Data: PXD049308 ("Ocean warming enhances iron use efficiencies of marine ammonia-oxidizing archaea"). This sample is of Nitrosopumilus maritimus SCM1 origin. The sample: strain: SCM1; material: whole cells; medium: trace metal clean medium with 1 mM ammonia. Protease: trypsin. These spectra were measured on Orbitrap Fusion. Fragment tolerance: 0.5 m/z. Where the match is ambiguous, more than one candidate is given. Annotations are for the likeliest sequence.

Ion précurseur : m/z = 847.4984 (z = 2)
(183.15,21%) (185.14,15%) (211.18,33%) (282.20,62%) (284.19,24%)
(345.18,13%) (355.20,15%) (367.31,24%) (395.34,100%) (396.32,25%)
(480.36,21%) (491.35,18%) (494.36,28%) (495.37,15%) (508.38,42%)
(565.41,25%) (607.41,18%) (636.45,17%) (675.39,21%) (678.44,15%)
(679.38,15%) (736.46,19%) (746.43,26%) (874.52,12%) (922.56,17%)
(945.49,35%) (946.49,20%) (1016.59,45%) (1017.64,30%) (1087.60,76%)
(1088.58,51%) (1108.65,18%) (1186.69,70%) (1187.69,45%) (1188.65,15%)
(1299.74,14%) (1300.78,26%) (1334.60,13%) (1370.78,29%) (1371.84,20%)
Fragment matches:
y4 491.35
y6 +AI 675.39
y7 +A 746.43
y8 +Q 874.52
y9 +A 945.49
y10 +A 1016.59
y11 +A 1087.60
y12 +V 1186.69
y13 +I 1299.74
y14 +A 1370.78
b2 +IP 211.18
b4 +IA 395.34
b5 +I 508.38
b6 +V 607.41
b7 +A 678.44
y3-NH3 345.18
a2 183.15
a4 367.31
a5 480.36
b4 isotope 396.32
y9 isotope 946.49
y10 isotope 1017.64
y11 isotope 1088.58
y12 isotope 1187.69
y14 isotope 1371.84
Sequence: IPIAIVAAAQAAIEQSK - 99%
Mods: none; Elemental formula: C76H132N20O23; Calculated monoisotopic mass: 1692.9774 Da; Precursor mass error: +2.8 ppm; Explained intensity: 72%; Bond coverage: 11 of 16